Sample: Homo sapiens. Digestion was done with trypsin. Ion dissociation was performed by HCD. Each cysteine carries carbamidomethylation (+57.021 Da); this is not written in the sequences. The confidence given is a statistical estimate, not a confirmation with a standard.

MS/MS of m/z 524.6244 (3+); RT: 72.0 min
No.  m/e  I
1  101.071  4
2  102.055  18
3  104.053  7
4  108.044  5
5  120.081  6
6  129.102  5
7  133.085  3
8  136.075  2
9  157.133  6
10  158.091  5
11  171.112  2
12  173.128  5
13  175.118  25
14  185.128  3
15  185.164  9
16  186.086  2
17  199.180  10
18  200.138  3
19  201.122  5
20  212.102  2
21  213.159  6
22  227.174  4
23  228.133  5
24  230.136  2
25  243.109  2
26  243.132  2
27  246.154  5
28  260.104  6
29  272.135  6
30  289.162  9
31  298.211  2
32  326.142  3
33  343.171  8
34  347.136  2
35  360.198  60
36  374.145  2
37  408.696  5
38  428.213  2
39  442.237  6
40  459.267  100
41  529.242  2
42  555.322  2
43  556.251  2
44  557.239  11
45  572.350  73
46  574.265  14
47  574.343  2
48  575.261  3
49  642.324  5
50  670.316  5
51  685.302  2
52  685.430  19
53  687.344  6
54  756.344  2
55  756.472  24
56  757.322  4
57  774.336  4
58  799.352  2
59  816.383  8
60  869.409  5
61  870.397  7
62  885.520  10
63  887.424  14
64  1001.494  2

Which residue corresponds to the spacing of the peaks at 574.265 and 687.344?
Observed difference: 113.079. Matching residue: leucine or isoleucine (L/I). Residue mass: 113.084.

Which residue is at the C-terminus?
Arginine [R].

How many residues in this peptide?
Peptide length = 14 residues.

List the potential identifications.
* ISMQNLEALLVANR (prob. 99%)

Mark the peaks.
y1 at 175.118, y2 at 289.162, y3 at 360.198, y4 at 459.267, y4++ at 230.136, y5 at 572.350, y6 at 685.430, y7 at 756.472, y8 at 885.520, b2 at 201.122, b5 at 574.265, b6 at 687.344, b7 at 816.383, b8 at 887.424, y1-NH3 at 158.091, y2-NH3 at 272.135, y3-NH3 at 343.171, y4-NH3 at 442.237, y5-NH3 at 555.322, b5-H2O at 556.251, b5-NH3 at 557.239, b6-NH3 at 670.316, b7-NH3 at 799.352, b8-H2O at 869.409, b8-NH3 at 870.397, a2 at 173.128, int(AL-CO) at 157.133, int(VA) at 171.112, int(AL) at 185.128, int(LV-CO) at 185.164, int(AN) at 186.086, int(LL-CO) at 199.180, int(NL-CO) at 200.138, int(LV) at 213.159, int(LL) at 227.174, int(NL) at 228.133, int(QN) at 243.109, int(LE) at 243.132, int(MQ) at 260.104, int(ALL) at 298.211, int(SMQ) at 347.136, int(MQN) at 374.145, int(NLEA) at 428.213, Q immonium at 101.071, E immonium at 102.055, M immonium at 104.053